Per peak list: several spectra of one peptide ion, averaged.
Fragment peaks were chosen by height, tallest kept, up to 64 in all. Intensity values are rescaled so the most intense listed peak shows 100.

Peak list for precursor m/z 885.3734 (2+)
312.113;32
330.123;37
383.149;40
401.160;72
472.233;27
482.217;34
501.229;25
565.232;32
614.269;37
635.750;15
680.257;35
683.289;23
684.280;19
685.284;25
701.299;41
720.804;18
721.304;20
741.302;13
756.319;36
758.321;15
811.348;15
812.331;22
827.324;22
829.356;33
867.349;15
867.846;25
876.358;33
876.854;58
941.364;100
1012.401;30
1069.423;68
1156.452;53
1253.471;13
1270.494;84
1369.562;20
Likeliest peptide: EEAAVNSGAGGFDGDMSR (prob. 99%)
Molecular formula: C70H108N22O30S
Cleavages seen: 11 of 17
Order taken from the database: G14-R18
Annotated peaks:
y5: 565.232
y6: 680.257
y7: 827.324
y9: 941.364
y10: 1012.401
y11: 1069.423
y12: 1156.452
y13: 1270.494
y13^2: 635.750
y14: 1369.562
y14^2: 685.284
y15^2: 720.804
y16^2: 756.319
b3: 330.123
b4: 401.160
b6: 614.269
b7: 701.299
b8: 758.321
b9: 829.356
y13-NH3: 1253.471
b3-H2O: 312.113
b4-H2O: 383.149
b5-H2O: 482.217
b7-H2O: 683.289
b7-NH3: 684.280
b9-H2O: 811.348
b9-NH3: 812.331
p-H2O^2: 876.358
p-NH3^2: 876.854
y15^2 M+1: 721.304

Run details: Organism(s): Zea mays. These are CID spectra.